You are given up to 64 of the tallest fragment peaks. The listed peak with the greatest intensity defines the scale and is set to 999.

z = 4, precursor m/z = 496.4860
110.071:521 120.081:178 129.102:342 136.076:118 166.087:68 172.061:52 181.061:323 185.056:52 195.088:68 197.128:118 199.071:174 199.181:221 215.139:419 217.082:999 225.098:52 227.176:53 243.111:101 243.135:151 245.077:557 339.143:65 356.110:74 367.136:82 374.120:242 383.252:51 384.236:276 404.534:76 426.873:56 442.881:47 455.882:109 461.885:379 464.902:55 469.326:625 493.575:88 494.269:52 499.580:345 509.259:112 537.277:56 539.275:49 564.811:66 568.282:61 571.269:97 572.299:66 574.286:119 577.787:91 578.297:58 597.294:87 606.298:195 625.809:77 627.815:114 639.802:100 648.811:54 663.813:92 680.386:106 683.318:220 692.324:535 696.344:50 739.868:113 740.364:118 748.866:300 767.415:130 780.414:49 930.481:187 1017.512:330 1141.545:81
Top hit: DEELLGDGHSYSPRAIHS (confident)
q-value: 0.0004; Protein: Proteasome subunit beta type-4 (PSMB4, P28070); Protein positions: 118-135
Ion assignments: 217.082: a2, 245.077: b2, 692.324: y13 2+, 110.071: imm(H), 215.139: int. EL-CO, 461.885: y13 3+, 499.580: y14 3+, 1017.512: y9, 748.866: y14 2+, 374.120: b3, 199.181: int. LL-CO, 683.318: y13-H2O 2+, 606.298: y11 2+, 930.481: y8, 243.135: int. EL, 767.415: y7, 136.076: imm(Y), 740.364: y14-H2O 2+ M+1, 739.868: y14-H2O 2+, 509.259: y9 2+, 680.386: y6, 243.111: y2, 663.813: y12 2+, 577.787: y10 2+, 597.294: y11-H2O 2+, 367.136: int. GDGH, 404.534: y11 3+, 356.110: b3-H2O, 195.088: int. GH, 537.277: y15 3+, 227.176: int. LL, 225.098: y2-H2O, 442.881: y12 3+

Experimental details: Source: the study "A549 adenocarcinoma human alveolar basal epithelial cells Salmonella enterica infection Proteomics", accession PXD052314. The study's record names Escherichia coli and Homo sapiens. Sample conditions: strain: A549; material: cells. The workflow contained no protease digestion step. Fragmentation by HCD; spectra measured on Orbitrap Exploris 480.